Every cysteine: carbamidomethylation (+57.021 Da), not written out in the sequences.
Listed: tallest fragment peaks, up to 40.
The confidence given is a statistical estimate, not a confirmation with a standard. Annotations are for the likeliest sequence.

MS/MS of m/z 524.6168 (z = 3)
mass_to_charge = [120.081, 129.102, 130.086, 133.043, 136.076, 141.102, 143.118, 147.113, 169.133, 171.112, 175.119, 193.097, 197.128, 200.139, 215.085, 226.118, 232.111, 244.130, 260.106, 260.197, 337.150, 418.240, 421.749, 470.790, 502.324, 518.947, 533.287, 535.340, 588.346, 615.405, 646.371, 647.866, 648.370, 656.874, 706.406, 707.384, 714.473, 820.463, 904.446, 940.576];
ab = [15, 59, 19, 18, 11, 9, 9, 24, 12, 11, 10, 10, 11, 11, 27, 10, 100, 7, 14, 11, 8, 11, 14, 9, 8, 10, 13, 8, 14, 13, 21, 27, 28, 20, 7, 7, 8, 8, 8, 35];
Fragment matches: 129.102 y1-18, 130.086 y1-17, 133.043 a1, 147.113 y1, 232.111 a2, 244.130 int DK, 260.106 b2, 260.197 y2, 470.790 y8(2+), 502.324 y4, 518.947 parent-17(3+), 615.405 y5, 647.866 y11-18(2+), 648.370 y11-18(2+) isotope, 656.874 y11(2+), 706.406 y12(2+), 714.473 y6, 940.576 y8
Suggested sequence: CVEDKPEVLEIIK [confident]
PTMs: only the fixed ones
Formula: C69H118N16O23S
Calculated monoisotopic mass: 1570.8276 Da
Backbone bonds with an ion: 8 of 12
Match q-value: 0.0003
Termini: one end was not made by the enzyme

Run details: Recorded for this sample: organism: Synechococcus; treatment: cyanophage infection. Proteins were subjected to digestion with trypsin. Fragment spectra were generated by HCD and measured on Q Exactive.